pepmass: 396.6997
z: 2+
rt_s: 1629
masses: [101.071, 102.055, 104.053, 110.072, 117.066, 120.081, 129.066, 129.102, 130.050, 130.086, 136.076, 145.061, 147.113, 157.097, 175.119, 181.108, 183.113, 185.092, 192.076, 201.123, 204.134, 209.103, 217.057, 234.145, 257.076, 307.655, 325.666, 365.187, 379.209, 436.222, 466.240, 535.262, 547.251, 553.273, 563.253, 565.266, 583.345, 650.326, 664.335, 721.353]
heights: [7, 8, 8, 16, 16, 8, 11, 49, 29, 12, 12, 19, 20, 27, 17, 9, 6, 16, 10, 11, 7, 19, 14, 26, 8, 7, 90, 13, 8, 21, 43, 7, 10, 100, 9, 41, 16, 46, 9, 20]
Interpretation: AGVEAMSK
Conf.: confident
Mods: none
Error: +0.1 ppm
Share of listed intensity explained: 31%
Cleavages seen: 7 of 7
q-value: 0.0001
Source protein: 2,4-dienoyl-CoA reductase [(3E)-enoyl-CoA-producing], mitochondrial (DECR1, Q16698)
Position in protein: 215-222
Neutral mass: 791.385 Da
Stretches of unproven order: none
Ions assigned: a2 = 101.071, imm(E) = 102.055, imm(M) = 104.053, b2 = 129.066, y1-H2O = 129.102, y1-NH3 = 130.086, y1 = 147.113, y2 = 234.145, y3 = 365.187, y4 = 436.222, y5-H2O = 547.251, y5 = 565.266, y6 = 664.335, y7 = 721.353

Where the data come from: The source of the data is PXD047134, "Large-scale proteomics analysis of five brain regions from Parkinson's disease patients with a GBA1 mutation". The sample originates from Homo sapiens. Experimental condition: material: brain tissue; clinical group: control. The peptides come from proteins digested with trypsin. Fragmentation by HCD; spectra measured on Q Exactive HF.